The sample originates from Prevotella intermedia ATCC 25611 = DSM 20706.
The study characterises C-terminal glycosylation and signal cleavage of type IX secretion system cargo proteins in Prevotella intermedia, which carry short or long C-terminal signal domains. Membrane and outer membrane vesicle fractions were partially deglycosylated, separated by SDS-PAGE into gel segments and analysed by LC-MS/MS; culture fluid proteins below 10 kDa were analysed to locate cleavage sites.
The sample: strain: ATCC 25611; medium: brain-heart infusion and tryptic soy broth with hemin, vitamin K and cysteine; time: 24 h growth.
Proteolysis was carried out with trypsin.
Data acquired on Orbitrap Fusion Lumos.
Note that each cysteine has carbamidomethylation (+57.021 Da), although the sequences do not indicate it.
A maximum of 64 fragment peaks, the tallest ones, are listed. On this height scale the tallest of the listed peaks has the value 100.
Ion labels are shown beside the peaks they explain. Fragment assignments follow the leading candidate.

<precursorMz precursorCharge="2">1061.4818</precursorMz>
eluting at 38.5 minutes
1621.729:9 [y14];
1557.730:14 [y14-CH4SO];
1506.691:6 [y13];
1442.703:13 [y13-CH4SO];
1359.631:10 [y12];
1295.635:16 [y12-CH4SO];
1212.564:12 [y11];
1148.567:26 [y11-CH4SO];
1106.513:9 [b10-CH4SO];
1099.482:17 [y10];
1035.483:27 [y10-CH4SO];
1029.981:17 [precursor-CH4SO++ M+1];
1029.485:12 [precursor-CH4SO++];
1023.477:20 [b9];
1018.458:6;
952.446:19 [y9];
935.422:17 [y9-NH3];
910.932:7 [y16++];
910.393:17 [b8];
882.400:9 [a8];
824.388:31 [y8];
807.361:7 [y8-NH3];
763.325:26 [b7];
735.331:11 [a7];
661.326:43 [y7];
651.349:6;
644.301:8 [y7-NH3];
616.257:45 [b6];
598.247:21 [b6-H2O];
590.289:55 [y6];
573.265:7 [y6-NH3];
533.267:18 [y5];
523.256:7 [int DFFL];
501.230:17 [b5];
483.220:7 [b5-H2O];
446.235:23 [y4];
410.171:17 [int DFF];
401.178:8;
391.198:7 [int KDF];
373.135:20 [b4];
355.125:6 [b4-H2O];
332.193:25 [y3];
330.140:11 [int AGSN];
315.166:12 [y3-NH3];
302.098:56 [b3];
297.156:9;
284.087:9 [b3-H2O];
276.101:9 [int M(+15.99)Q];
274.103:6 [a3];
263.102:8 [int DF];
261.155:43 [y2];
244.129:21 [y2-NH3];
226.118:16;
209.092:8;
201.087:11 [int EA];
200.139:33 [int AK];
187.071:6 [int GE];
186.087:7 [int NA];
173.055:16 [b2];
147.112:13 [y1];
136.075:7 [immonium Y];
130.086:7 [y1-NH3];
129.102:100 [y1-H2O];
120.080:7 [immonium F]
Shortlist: {"DGEAKDFFLM(+15.99)QYAGSNANK": "99%"}
PTMs: oxidation on M10
Chemical formula: C92H136N24O32S
Error: +0.8 ppm
Matched intensity: 95%
Backbone bonds with an ion: 17 of 18
Neutral mass: 2120.949 Da